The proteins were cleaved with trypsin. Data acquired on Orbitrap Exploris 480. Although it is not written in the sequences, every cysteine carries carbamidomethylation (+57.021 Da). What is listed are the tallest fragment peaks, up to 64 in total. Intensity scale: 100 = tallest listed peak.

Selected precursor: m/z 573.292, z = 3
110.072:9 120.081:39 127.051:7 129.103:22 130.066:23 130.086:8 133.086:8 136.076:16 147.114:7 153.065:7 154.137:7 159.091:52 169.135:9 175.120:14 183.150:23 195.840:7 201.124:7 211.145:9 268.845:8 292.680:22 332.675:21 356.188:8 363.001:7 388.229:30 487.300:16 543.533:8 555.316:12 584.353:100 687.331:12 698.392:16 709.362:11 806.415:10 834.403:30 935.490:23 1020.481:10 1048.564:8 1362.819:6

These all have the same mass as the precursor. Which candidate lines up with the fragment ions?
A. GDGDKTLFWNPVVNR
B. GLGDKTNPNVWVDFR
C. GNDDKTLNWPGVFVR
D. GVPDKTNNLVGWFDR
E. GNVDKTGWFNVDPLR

The answer is A, GDGDKTLFWNPVVNR.

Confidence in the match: 0.99
Explained peaks:
- imm F, 120.081
- imm W, 159.091
- y1, 175.120
- y5 2+, 292.680
- y3, 388.229
- y4, 487.300
- y5, 584.353
- b7, 687.331
- y6, 698.392
- b8, 834.403
- b9, 1020.481